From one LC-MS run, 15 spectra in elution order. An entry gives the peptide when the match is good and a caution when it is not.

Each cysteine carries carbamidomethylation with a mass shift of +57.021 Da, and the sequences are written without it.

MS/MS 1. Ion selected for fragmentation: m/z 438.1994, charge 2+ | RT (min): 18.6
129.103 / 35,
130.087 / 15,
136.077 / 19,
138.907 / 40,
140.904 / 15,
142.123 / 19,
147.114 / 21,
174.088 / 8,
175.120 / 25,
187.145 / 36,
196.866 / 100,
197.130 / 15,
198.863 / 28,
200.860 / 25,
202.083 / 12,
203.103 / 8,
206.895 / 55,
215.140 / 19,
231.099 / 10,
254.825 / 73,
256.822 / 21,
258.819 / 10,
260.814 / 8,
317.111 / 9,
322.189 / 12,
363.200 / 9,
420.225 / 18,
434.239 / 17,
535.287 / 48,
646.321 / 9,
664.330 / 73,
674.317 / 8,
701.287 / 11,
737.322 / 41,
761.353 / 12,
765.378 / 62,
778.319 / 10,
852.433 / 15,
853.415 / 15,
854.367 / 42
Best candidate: NSDVYQK plus a sodium ion in place of a proton (+21.982 Da), site not determined (confidence 40%)
Peak labels:
129.103 y1-H2O
130.087 y1-NH3
136.077 Imm-Y
147.114 y1
174.088 a2
202.083 b2
420.225 y3-H2O
674.317 y5
761.353 y6

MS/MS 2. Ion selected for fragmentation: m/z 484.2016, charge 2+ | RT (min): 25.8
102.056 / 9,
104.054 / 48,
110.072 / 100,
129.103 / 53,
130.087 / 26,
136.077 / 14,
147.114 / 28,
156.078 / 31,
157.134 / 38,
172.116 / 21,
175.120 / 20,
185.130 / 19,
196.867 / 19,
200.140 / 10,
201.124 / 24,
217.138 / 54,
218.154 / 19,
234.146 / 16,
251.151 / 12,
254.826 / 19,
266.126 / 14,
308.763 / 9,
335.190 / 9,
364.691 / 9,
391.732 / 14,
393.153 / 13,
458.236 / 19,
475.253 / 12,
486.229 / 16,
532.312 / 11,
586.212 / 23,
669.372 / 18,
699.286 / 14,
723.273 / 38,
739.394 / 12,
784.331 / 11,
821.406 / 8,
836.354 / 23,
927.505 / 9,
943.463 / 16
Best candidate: MLNTDGTGH with a sodium ion in place of a proton (+21.982 Da) (unlocalised) (confidence 40%)
Peak labels:
104.054 Imm-M
110.072 Imm-H
156.078 y1
217.138 a2
723.273 y7
836.354 y8

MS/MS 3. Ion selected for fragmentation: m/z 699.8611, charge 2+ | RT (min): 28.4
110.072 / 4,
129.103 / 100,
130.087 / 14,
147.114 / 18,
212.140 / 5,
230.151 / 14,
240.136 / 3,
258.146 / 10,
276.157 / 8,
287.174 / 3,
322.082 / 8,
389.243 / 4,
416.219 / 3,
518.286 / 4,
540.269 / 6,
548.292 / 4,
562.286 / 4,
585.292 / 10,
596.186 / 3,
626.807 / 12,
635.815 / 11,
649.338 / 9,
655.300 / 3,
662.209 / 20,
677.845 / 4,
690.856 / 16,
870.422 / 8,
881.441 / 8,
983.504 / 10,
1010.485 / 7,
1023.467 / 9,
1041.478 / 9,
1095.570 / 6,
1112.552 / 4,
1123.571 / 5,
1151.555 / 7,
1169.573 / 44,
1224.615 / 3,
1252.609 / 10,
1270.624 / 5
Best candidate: TKGELSKDELEK, carrying a sodium ion in place of a proton (+21.982 Da) at an undetermined site (confidence 90%)
Peak labels:
129.103 y1-H2O
130.087 y1-NH3
147.114 y1
212.140 b2-H2O
230.151 b2
258.146 y2-H2O
276.157 y2
287.174 b3
389.243 y3
416.219 b4
518.286 y4
562.286 b10(2+)
585.292 y10(2+)
626.807 b11(2+)
649.338 y11(2+)
655.300 y5
690.856 precursor-H2O(2+)
870.422 y7
881.441 b8
983.504 y8
1010.485 b9
1095.570 a10
1112.552 y9
1123.571 b10
1151.555 y10-H2O
1169.573 y10
1224.615 a11
1252.609 b11

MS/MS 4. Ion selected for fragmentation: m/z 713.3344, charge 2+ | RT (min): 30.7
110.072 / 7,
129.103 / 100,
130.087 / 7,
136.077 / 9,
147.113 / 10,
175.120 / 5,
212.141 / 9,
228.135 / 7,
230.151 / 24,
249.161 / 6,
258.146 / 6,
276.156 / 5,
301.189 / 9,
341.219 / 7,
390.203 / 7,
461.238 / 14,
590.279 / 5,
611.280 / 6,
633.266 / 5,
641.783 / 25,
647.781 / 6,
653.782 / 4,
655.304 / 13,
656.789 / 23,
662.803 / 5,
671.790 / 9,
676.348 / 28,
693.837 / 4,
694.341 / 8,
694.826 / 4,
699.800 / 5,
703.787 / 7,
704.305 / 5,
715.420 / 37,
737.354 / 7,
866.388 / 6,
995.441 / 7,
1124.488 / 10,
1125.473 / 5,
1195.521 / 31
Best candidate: TKAEEEFEANEK with an M+1 precursor (confidence 99%)
Formula: C60H93N15O25
Peak labels:
129.103 y1-H2O
130.087 y1-NH3
147.113 y1
212.141 b2-H2O
230.151 b2
258.146 y2-H2O
276.156 y2
301.189 b3
390.203 y3
461.238 y4
590.279 y5
653.782 y11-NH3(2+)
704.305 precursor-NH3(2+)
737.354 y6
866.388 y7
995.441 y8
1124.488 y9
1195.521 y10

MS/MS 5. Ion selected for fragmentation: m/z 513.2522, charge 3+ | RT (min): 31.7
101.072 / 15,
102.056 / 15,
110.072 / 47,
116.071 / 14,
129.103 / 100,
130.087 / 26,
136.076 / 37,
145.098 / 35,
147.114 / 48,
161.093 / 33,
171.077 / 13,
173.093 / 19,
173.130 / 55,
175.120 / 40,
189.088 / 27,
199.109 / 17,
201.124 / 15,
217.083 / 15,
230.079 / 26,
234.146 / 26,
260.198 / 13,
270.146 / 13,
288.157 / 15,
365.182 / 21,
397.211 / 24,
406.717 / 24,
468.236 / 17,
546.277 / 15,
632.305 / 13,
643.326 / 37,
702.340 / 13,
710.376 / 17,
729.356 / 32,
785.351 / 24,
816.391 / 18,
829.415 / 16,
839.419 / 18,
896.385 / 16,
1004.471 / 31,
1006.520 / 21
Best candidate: DNIATSHGYTTAASK with an M+1 precursor (confidence 60%)
Peak labels:
110.072 Imm-H
129.103 y1-H2O
130.087 y1-NH3
136.076 Imm-Y
147.114 y1
230.079 b2
234.146 y2
288.157 y3-NH3
468.236 y9(2+)
702.340 y14-H2O(2+)
1004.471 y10-H2O

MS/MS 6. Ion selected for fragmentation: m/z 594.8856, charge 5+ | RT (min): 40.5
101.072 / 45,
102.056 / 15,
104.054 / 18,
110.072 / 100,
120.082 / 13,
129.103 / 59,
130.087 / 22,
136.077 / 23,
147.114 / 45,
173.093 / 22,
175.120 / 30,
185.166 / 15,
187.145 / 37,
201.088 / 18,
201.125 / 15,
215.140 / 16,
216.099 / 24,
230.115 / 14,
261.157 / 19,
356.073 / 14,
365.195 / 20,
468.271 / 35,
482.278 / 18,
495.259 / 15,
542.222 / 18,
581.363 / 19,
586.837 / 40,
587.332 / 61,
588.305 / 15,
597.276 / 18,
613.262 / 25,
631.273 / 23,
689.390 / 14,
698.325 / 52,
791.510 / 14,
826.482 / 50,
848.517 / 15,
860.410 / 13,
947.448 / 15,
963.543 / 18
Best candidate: QESQSAIQSGNGHHELLNNNLGDQHGGK with an M+1 precursor (confidence 45%); else QESQSAIQSGN(deam)GHHELLNNNLGDQHGGK (confidence 10%)
The extra dalton could be deamidation or an isotope peak.
Peak labels for the first candidate:
101.072 a1
102.056 Imm-E
110.072 Imm-H
129.103 y1-H2O
130.087 y1-NH3
147.114 y1
230.115 a2
261.157 y3
542.222 b5-H2O
613.262 b6-H2O
631.273 b6
698.325 y7

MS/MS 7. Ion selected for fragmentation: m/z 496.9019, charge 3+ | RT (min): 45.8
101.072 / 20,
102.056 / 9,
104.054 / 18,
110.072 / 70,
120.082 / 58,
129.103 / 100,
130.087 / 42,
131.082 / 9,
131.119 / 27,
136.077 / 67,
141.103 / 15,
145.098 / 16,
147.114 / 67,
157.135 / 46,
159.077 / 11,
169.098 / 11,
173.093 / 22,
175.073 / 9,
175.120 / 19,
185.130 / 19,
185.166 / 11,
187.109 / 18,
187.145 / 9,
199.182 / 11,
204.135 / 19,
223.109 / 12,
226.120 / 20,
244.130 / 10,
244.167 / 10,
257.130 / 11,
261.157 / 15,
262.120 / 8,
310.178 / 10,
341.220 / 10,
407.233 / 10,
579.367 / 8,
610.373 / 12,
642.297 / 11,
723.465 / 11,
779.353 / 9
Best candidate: TGTEHDKFDFYK with an M+1 precursor (confidence 40%)
Peak labels:
102.056 Imm-E
110.072 Imm-H
120.082 Imm-F
129.103 y1-H2O
130.087 y1-NH3
131.082 a2
136.077 Imm-Y
147.114 y1
159.077 b2
310.178 y2

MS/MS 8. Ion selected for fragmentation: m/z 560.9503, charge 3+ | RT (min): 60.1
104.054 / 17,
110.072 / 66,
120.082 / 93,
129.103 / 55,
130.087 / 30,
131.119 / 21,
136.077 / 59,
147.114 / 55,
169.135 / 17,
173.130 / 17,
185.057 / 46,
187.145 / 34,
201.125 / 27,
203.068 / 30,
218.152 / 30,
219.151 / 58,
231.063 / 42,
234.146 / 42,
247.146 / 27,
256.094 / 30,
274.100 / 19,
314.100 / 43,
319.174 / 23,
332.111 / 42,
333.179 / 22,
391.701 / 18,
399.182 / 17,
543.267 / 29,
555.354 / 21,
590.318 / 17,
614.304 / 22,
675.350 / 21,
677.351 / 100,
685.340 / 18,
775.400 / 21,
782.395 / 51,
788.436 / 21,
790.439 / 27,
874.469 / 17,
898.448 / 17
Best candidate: DSALFHNLPAASHSGR with an M+1 precursor (confidence 90%)
Formula: C72H110N24O23
Peak labels:
110.072 Imm-H
120.082 Imm-F
185.057 b2-H2O
203.068 b2
256.094 b3-H2O
319.174 y3
391.701 y8(2+)
399.182 internal FHN
543.267 y5
614.304 y6
685.340 y7
782.395 y8
898.448 b8

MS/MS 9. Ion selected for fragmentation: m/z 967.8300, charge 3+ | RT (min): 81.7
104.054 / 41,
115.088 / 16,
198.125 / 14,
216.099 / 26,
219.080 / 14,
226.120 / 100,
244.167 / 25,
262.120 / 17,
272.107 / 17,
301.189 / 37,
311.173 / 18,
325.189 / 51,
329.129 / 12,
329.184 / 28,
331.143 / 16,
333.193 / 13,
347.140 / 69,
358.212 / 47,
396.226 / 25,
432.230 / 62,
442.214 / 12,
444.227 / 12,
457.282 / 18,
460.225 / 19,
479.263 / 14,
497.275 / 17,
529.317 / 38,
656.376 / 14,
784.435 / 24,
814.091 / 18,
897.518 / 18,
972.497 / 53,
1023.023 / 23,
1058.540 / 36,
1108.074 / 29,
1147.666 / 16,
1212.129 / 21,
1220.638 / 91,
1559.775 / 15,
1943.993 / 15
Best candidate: unknown

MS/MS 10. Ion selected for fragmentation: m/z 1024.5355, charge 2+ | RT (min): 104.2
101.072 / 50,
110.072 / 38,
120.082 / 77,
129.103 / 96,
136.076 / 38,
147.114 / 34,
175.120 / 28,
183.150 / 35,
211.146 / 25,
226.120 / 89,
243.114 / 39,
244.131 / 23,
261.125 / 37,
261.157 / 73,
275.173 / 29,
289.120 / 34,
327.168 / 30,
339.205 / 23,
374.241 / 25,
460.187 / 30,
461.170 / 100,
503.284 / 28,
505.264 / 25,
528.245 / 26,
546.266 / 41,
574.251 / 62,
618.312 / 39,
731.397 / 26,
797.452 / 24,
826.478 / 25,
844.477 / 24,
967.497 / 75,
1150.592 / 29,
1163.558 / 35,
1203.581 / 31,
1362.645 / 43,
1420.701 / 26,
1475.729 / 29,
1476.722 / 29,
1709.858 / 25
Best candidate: LPQTYDEEKVIIDEINK with an M+1 precursor (confidence 99%)
Formula: C91H147N21O32
Peak labels:
101.072 Imm-Q
129.103 y1-H2O
136.076 Imm-Y
147.114 y1
183.150 a2
211.146 b2
244.131 y2-NH3
261.157 y2
327.168 internal PQT
339.205 b3
374.241 y3
503.284 y4
618.312 y5
731.397 y6
826.478 y7-H2O
844.477 y7
967.497 y16(2+)

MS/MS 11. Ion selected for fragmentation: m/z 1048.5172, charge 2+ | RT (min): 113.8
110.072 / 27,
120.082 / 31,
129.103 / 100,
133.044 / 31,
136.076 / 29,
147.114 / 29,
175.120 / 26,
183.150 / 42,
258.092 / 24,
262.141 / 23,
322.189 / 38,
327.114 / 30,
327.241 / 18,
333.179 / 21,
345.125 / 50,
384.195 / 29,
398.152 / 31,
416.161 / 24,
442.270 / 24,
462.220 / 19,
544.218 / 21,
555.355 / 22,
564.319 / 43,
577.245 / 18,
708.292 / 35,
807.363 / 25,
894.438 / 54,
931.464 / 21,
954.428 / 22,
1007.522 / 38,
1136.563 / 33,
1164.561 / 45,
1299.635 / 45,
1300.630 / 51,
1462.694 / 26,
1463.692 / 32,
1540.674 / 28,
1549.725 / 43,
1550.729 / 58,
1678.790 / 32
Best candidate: KVVDLSECPLFVMDEADK with an M+1 precursor (confidence 99%)
Formula: C91H147N21O31S2
Peak labels:
120.082 Imm-F
129.103 y1-H2O
133.044 Imm-C(cam)
147.114 y1
262.141 y2
327.241 b3
333.179 y3
442.270 b4
462.220 y4
555.355 b5
577.245 y5
708.292 y6
807.363 y7
931.464 b8
954.428 y8
1164.561 y10
1540.674 y13

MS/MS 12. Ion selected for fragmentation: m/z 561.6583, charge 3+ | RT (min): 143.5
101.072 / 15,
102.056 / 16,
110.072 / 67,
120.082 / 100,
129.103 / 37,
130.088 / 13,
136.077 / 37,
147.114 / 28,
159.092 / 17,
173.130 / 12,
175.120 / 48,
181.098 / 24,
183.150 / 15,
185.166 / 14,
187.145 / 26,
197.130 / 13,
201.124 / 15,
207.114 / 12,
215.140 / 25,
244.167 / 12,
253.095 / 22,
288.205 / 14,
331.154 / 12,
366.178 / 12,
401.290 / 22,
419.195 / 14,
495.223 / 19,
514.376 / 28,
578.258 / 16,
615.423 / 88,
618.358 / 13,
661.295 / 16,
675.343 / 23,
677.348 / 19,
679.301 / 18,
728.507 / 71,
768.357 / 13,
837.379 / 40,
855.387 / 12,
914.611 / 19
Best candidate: HDIETTASVITLLLR with an M+1 precursor (confidence 99%)
Formula: C74H128N20O24
Peak labels:
102.056 Imm-E
110.072 Imm-H
175.120 y1
187.145 internal IT-CO
197.130 internal IT-H2O
215.140 internal IT
253.095 b2
288.205 y2
366.178 b3
401.290 y3
419.195 b8-H2O(2+)
495.223 b4
514.376 y4
578.258 b5-H2O
615.423 y5
728.507 y6
768.357 b7
837.379 b8-H2O
855.387 b8
914.611 y8

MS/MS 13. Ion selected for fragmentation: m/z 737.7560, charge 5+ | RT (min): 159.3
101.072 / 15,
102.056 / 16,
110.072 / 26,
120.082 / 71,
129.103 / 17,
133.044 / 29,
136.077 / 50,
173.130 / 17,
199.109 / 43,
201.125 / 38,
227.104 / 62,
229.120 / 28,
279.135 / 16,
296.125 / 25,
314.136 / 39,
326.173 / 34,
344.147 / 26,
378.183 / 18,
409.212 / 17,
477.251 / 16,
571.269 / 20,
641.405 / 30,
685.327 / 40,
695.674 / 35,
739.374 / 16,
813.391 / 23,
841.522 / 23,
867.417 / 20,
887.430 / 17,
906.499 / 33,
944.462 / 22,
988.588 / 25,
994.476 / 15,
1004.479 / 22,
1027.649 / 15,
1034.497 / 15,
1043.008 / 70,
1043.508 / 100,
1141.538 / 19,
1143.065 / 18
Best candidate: GAPEVMLDICSPESLPTNFEELLHHYTHSGFR with an M+1 precursor (confidence 60%)
Peak labels:
101.072 a2
102.056 Imm-E
110.072 Imm-H
120.082 Imm-F
133.044 Imm-C(cam)
136.077 Imm-Y
296.125 internal SPE-H2O
314.136 internal SPE
326.173 internal PEV
571.269 y9(2+)
685.327 internal PEVMLD
695.674 y17(3+)
813.391 b8
867.417 y7
994.476 y16(2+)
1004.479 y8
1034.497 y17-NH3(2+)
1043.008 y17(2+)
1043.508 y17(2+) M+1
1141.538 y9
1143.065 y19(2+)

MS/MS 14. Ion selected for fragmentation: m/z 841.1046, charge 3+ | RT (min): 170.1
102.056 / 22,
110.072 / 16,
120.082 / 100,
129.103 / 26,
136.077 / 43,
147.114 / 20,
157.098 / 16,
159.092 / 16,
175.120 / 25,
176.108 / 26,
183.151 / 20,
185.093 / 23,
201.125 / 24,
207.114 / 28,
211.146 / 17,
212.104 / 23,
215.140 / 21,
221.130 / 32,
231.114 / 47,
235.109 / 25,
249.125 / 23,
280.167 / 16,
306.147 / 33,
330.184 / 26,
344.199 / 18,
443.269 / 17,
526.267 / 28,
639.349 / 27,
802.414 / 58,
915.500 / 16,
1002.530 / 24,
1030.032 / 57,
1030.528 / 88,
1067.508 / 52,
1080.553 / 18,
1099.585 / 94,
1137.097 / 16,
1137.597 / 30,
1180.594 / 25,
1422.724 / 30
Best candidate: FTLTPQEIDILEPSIYLTSYR with a sodium ion in place of a proton (+21.982 Da) (unlocalised) (confidence 90%)
Peak labels:
102.056 Imm-E
120.082 Imm-F
136.077 Imm-Y
157.098 internal PS-CO
175.120 y1
185.093 internal PS
201.125 internal SI
215.140 internal TL
221.130 a2
231.114 b2-H2O
249.125 b2
344.199 b3-H2O
526.267 y4
639.349 y5
802.414 y6
915.500 y7
1002.530 y8
1030.032 y17(2+)
1030.528 y17(2+) M+1
1067.508 b9
1080.553 y18(2+)
1099.585 y9
1137.097 y19(2+)
1137.597 y19(2+) M+1
1180.594 b10
1422.724 b12

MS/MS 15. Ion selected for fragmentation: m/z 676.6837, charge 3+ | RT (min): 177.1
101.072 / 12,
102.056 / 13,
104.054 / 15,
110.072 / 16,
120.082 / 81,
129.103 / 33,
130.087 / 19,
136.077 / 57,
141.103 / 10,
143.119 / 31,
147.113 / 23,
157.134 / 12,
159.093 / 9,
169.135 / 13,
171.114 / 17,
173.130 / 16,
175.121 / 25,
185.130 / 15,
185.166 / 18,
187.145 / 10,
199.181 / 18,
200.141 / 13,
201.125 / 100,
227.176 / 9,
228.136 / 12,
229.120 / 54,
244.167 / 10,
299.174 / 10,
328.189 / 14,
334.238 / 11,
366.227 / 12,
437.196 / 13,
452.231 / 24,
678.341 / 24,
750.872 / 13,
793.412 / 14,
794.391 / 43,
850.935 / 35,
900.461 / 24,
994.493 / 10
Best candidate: DIVISGTGLIEDLLDYNR with a sodium ion in place of a proton (+21.982 Da) (unlocalised) (confidence 40%)
Peak labels:
136.077 Imm-Y
143.119 internal GL-CO
171.114 internal GL
175.121 y1
199.181 internal LI-CO
201.125 a2
227.176 internal LI
229.120 b2
328.189 b3
452.231 y3
750.872 y13(2+)
793.412 y6
794.391 y14(2+)
850.935 y15(2+)
900.461 y16(2+)

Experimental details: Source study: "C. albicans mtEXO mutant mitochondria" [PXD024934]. Sample organism: Candida albicans. Sample conditions: material: isolated mitochondria; extract: FASP trypsin digest. Proteolytic enzyme: trypsin. MS/MS on LTQ Orbitrap Elite, fragmentation by HCD.